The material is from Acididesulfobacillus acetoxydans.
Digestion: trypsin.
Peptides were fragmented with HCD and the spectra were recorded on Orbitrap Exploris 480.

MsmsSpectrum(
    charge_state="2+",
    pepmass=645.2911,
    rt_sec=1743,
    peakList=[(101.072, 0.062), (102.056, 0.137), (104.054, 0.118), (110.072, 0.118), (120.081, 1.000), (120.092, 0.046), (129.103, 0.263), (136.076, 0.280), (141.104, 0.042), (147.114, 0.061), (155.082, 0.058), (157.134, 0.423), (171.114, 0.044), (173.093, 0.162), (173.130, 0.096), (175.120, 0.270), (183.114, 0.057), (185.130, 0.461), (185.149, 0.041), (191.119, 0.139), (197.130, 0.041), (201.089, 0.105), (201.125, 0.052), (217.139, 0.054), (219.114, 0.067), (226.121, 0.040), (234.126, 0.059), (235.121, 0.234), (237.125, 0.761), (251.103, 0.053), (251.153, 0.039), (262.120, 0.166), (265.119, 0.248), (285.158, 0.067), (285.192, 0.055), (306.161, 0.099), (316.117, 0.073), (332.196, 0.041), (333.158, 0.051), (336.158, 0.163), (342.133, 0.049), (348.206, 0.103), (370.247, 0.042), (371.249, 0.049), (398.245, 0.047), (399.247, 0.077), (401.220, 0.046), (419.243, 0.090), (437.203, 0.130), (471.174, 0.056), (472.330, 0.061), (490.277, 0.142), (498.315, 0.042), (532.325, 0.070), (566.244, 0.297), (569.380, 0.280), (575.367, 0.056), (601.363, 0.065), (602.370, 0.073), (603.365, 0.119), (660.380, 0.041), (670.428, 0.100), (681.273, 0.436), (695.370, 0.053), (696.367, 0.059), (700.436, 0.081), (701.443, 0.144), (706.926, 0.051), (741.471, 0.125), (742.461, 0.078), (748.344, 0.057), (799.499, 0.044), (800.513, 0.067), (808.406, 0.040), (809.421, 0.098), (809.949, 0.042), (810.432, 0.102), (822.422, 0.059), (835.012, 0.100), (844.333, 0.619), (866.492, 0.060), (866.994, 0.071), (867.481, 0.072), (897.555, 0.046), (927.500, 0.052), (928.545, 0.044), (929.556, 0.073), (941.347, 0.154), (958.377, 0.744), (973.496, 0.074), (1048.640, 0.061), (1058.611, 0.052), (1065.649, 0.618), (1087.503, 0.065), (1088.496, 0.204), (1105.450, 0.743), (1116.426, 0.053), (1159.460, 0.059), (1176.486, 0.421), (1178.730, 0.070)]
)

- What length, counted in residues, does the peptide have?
  10 residues long.

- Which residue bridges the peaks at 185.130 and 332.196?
  Difference 147.066, in line with phenylalanine (F) (residue mass 147.068).

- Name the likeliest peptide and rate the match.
  IAFNYDEMMR
Confidence in the match: 99%
Competing matches: -

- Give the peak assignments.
  102.06 immonium E, 104.05 immonium M, 120.08 immonium F, 136.08 immonium Y, 157.13 a2, 175.12 y1, 185.13 b2, 191.12 int(AF-CO), 219.11 int(AF), 234.13 int(FN-CO), 262.12 int(FN), 306.16 y2, 332.20 b3, 333.16 int(AFN), 437.20 y3, 566.24 y4, 681.27 y5, 844.33 y6, 941.35 y7-NH3, 958.38 y7, 1105.45 y8, 1159.46 y9-NH3, 1176.49 y9
Probably mixed in: TYAIAPHIPAGVATPAILR [z=3] - 265.12 b2, 336.16 b3, 472.33 y4, 569.38 y5, 670.43 y6, 867.48 b8, 897.56 y9, 1065.65 y11, 1178.73 y12